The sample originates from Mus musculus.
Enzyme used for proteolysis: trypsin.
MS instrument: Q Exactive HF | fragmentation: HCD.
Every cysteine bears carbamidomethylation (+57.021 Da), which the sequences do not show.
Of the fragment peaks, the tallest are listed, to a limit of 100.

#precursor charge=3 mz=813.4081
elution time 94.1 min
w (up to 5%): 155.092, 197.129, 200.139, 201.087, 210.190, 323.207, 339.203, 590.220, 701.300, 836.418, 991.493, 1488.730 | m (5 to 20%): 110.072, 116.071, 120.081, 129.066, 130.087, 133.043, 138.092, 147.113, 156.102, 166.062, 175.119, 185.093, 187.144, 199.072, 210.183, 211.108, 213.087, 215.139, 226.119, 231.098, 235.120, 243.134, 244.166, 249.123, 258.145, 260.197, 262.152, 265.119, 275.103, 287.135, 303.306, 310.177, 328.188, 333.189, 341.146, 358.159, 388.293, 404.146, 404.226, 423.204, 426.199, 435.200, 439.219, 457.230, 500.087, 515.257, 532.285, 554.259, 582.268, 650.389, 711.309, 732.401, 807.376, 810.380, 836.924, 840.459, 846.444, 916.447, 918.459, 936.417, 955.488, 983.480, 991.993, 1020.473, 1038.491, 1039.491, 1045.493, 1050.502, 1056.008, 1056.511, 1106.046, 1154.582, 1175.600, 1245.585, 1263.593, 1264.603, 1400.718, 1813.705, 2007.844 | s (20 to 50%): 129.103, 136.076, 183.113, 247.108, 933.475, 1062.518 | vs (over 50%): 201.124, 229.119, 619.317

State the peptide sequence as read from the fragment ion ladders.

The 3+ precursor at m/z 813.4081 corresponds to a neutral mass of 2437.202 Da.

y series, C-terminal residue first, counted from water plus a proton (19.018):
y1 175.119: +156.101 = R
y2 262.152: +87.033 = S
y3 333.189: +71.037 = A
y4 404.226: +71.037 = A
y5 532.285: +128.059 = Q
y6 619.317: +87.032 = S
y7 732.401: +113.084 = L/I
y8 846.444: +114.043 = N
y9 933.475: +87.031 = S
y10 1062.518: +129.043 = E
y11 1175.600: +113.082 = L/I
y13 1400.718: +225.118 = perhaps P + Q (order unknown)
MH+ - last y ion: 1037.49 = a stretch that the mass alone does not identify

Here is the b series, read from the N-terminus and starting from a proton (1.007):
b2 229.119: +228.112 = perhaps D + L/I, or E + V, or M + P (order unknown)
b3 328.188: +99.069 = V
b4 457.230: +129.042 = E
b ion 1038.491: +581.261 = a stretch that the mass alone does not identify
b ion 1263.593: +225.102 = perhaps P + Q (order unknown)

That gives [gap 228.112]VE[gap 581.261][gap 225.102]LESNLSQAASR; these steps do not settle the rest. L = Leu or Ile.

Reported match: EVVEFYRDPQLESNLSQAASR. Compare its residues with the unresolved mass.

228.112: EV, 228.111 by calculation
581.261: FYRD, 581.260 by calculation
225.102: PQ, 225.111 by calculation
Peptide mass: 2437.187 Da (calculated).

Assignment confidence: high
What each peak is: 120.081 -> immonium F | 136.076 -> immonium Y | 175.119 -> y_1 | 185.093 -> internal DP-CO | 201.124 -> a_2 | 211.108 -> b_2-H2O | 213.087 -> internal DP | 215.139 -> internal LE-CO | 226.119 -> internal PQ | 229.119 -> b_2 | 243.134 -> internal LE | 262.152 -> y_2 | 287.135 -> internal SQA | 310.177 -> b_3-H2O | 328.188 -> b_3 | 333.189 -> y_3 | 339.203 -> internal PQL | 341.146 -> internal DPQ | 404.226 -> y_4 | 435.200 -> internal YRD | 439.219 -> b_4-H2O | 457.230 -> b_4 | 515.257 -> y_5-NH3 | 532.285 -> y_5 | 582.268 -> internal FYRD | 619.317 -> y_6 | 732.401 -> y_7 | 836.418 -> y_15++ | 836.924 -> y_15++ 13C | 846.444 -> y_8 | 916.447 -> y_9-NH3 | 933.475 -> y_9 | 991.493 -> y_17++ | 1020.473 -> b_8-H2O | 1038.491 -> b_8 | 1045.493 -> y_10-NH3 | 1056.008 -> y_18++ | 1056.511 -> y_18++ 13C | 1062.518 -> y_10 | 1175.600 -> y_11 | 1245.585 -> b_10-H2O | 1263.593 -> b_10 | 1264.603 -> b_10 13C | 1400.718 -> y_13